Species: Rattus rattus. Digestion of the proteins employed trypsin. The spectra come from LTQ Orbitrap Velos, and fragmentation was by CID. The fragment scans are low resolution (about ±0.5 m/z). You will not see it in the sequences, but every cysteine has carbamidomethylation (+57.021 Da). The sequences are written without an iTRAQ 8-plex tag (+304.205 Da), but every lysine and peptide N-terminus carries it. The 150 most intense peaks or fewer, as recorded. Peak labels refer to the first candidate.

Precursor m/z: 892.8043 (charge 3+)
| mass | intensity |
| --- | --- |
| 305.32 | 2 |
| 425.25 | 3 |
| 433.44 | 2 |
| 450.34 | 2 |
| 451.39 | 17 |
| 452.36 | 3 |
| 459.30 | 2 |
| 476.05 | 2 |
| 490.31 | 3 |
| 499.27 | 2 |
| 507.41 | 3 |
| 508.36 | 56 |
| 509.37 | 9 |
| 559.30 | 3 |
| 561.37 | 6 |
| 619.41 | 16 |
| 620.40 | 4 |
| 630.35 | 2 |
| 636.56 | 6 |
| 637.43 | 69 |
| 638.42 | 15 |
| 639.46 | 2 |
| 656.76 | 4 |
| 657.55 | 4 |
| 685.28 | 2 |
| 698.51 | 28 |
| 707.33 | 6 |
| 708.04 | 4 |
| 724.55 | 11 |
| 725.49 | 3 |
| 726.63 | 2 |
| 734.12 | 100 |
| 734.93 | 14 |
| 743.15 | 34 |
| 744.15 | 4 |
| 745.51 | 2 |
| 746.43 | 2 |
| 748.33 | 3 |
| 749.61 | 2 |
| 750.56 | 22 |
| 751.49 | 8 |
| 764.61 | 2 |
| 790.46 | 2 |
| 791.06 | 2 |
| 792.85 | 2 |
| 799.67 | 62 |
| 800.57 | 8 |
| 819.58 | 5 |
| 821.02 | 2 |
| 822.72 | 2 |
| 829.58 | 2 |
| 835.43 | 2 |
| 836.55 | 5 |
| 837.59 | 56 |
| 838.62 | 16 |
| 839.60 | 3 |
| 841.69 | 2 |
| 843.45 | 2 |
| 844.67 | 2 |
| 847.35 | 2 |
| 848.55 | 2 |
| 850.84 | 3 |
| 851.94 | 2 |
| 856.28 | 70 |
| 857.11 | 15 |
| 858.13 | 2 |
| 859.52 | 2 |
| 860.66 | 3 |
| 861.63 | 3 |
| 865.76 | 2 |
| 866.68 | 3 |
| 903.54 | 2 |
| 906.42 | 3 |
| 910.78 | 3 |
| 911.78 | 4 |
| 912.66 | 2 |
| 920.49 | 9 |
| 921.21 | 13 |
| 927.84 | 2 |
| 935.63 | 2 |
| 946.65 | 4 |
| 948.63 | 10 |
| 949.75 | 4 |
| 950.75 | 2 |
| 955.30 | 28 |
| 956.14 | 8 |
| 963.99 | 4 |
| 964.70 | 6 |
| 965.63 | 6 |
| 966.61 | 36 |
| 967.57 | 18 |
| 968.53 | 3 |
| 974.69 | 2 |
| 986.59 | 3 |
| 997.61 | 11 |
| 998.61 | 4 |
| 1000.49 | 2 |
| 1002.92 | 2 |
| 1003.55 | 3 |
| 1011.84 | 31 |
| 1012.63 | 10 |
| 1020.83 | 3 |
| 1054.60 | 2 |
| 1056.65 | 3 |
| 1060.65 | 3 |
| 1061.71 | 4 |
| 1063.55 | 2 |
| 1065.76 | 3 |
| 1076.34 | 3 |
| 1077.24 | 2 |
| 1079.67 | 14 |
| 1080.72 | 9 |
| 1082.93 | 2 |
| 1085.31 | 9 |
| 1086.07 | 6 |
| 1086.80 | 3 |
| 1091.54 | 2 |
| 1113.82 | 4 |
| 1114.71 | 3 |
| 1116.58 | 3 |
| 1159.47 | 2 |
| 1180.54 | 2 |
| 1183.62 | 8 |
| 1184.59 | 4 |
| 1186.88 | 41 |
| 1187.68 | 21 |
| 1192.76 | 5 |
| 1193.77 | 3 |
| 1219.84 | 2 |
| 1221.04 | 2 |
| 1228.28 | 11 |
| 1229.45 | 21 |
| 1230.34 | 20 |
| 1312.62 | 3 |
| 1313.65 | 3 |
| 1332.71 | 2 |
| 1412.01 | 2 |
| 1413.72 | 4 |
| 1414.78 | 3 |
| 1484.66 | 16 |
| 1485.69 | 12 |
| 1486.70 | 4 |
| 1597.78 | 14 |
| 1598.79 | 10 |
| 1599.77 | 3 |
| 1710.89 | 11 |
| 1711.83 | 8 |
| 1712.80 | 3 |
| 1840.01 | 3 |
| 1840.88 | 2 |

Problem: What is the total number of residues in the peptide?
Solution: Residues: 20.

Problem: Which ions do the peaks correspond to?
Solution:
y1: 451.39
y2: 508.36
y3: 637.43
y4: 750.56
y5: 837.59
y6: 966.61
y7: 1079.67
y8: 1192.76
b3: 490.31
b4: 561.37
b5: 724.55
b7: 997.61
b8: 1054.60
b9: 1183.62
b10: 1312.62
b11: 1413.72
b12: 1484.66
b12^2: 743.15
b13: 1597.78
b13^2: 799.67
b14: 1710.89
b14^2: 856.28
b16^2: 963.99
y3-H2O: 619.41
y6-H2O: 948.63
y7-H2O: 1061.71
b11-H2O^2: 698.51
b12-H2O^2: 734.12
b16-H2O^2: 955.30
b17-H2O^2: 1011.84
y14^2 or b15^2: 920.49
b18^2 or y17-H2O^2: 1085.31
y1 M+1: 452.36
y2 M+1: 509.37
y3 M+1: 638.42
b5 M+1: 725.49
y4 M+1: 751.49
y5 M+1: 838.62
y6-H2O M+1: 949.75
y6 M+1: 967.57
b7 M+1: 998.61
y7 M+1: 1080.72
b9 M+1: 1184.59
y8 M+1: 1193.77
b10 M+1: 1313.65
b11 M+1: 1414.78
b12 M+1: 1485.69
b13 M+1: 1598.79
b14 M+1: 1711.83

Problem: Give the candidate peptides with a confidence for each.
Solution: GAGAYICGEETALIESIEGK (confidence 99%)

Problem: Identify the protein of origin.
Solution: NADH dehydrogenase [ubiquinone] flavoprotein 1, mitochondrial (Ndufv1, A0A8I6ALF5, Rattus norvegicus), residues 200 to 219.